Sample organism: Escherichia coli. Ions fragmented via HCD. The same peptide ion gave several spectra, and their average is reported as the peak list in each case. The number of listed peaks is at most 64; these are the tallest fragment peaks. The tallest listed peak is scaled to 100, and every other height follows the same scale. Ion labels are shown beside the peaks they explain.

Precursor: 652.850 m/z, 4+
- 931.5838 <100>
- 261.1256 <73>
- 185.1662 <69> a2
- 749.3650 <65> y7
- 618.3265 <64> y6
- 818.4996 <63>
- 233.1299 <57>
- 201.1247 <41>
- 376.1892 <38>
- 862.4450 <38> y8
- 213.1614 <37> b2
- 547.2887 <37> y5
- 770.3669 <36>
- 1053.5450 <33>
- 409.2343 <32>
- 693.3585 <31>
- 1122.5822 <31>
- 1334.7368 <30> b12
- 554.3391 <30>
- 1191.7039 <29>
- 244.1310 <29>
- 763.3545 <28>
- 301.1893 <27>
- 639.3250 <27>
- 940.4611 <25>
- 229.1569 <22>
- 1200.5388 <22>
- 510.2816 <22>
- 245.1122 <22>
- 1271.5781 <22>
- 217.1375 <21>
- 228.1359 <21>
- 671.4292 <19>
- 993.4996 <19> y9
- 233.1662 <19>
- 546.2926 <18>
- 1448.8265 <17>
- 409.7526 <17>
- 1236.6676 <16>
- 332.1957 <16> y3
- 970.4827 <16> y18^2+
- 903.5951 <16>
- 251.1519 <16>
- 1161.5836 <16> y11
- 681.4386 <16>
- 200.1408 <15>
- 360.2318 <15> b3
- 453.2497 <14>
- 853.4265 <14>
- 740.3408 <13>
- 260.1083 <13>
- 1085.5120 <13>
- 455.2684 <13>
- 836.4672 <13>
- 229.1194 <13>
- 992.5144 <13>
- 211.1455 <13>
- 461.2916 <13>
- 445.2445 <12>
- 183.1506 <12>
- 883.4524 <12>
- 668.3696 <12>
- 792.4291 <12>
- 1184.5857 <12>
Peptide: VIFLVPHGWAVDIPAMLMASQGQK
How sure: 90%
Molecular formula: C121H190N30O30S2; Calculated monoisotopic mass: 2607.3706 Da; Order taken from the database: V1-I2, L4-P6, H7-D12, P14-A15, S20-Q21, G22-K24